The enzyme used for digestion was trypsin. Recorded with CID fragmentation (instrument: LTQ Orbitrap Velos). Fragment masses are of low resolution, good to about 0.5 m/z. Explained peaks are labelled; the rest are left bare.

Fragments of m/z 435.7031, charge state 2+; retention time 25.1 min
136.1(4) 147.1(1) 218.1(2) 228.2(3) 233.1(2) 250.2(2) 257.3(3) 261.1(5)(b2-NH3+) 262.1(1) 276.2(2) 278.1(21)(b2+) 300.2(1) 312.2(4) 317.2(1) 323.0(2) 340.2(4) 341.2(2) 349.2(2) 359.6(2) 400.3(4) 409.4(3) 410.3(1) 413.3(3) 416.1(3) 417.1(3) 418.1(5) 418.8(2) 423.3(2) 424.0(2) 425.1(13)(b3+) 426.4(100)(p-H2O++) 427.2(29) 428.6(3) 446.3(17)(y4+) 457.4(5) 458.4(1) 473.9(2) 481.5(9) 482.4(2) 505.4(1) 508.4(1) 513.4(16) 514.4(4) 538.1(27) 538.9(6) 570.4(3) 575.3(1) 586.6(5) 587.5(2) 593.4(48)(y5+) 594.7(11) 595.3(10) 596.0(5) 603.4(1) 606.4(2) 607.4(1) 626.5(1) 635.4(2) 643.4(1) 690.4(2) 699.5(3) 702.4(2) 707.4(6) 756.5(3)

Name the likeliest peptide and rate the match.
YNFPSDK
Confidence in the match: 0.99

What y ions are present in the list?
y4 and y5.

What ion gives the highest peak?
m/z 426.4 is identified as p-H2O++, representing the whole peptide after loss of water.

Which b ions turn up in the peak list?
b2 and b3.